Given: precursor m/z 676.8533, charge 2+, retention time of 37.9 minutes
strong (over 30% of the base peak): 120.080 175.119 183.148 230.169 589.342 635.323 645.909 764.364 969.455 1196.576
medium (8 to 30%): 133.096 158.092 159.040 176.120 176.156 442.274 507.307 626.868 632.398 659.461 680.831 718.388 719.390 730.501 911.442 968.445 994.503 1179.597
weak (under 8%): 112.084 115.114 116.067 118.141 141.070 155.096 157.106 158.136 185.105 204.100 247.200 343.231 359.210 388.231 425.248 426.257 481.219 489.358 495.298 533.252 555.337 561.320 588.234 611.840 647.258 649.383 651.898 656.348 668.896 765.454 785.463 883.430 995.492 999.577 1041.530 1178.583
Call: (+229.16)-EFEEFGPIR [confident, 99%]
Elemental formula: C60[13C]4H94N13[15N]O18
Theoretical neutral mass: 1351.6975 Da
Error: -4.0 ppm
Intensity explained: 46%
Peak assignments: 120.080 -> immonium F, 158.092 -> y1-NH3, 175.119 -> y1, 230.169 -> intact tag, 359.210 -> b1, 425.248 -> y4-NH3, 442.274 -> y4, 589.342 -> y5, 635.323 -> b3, 718.388 -> y6, 764.364 -> b4, 911.442 -> b5, 968.445 -> b6, 969.455 -> b6 M+1, 994.503 -> y8, 1178.583 -> b8

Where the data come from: Experimental condition: organism: Haematococcus pluvialis; material: extracellular vesicles from culture medium; treatment: high light (350 µmol/m2/s) and sodium acetate (45 mM) stress; extract: exosome protein extraction kit, tryptic peptides; method: TMT labelling, HPLC fractionation, LC-MS/MS. Digestion of the proteins employed trypsin.